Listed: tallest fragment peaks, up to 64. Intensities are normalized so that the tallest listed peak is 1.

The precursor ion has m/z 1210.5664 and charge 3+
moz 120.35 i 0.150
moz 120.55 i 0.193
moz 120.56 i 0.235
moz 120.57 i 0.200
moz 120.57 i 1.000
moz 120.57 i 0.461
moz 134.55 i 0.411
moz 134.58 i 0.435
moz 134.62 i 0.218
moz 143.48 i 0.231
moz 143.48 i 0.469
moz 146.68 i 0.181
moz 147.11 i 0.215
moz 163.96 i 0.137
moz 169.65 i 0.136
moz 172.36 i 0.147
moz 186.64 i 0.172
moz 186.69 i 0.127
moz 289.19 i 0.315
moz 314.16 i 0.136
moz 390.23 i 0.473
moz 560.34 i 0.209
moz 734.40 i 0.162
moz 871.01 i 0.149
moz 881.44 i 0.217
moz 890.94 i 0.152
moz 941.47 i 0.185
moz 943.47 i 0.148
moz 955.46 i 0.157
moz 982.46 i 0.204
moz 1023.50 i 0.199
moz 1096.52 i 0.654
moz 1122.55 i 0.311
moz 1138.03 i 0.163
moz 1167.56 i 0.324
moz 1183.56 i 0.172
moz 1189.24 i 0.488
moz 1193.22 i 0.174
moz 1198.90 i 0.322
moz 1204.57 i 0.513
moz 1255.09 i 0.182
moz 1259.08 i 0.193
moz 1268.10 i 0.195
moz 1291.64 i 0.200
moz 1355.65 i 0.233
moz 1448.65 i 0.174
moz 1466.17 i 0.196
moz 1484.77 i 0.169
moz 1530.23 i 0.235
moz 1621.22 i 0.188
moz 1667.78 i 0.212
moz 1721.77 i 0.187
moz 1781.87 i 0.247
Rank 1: GTIANDKGEHVSIESEIQSC(+47.98)KSTASQM(+15.99)SSGITAAK 35%
Neutral mass: 3628.677 Da
Assigned peaks:
y1 147.11
y3 289.19
y4 390.23
y6 560.34
y8 734.40
y9 881.44
y11 1096.52
y12 1167.56
y14 1355.65
y17 1721.77
b10 1023.50
b11 1122.55
b16 1667.78
b17++ 890.94
b21++ 1138.03
b27++ 1448.65
y14-CH4SO 1291.64
b24-NH3++ 1259.08
precursor-CH4SO+++ 1189.24
precursor-H2O+++ 1204.57

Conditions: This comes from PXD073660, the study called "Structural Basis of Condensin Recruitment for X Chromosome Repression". Organism: Caenorhabditis elegans. Conditions of this sample: treatment: BS3 cross-linking; dose: 0.5 mM BS3; extract: in-gel trypsin digest of cross-linked bands. Protease used: trypsin. What were the spectra measured on? Orbitrap Ascend.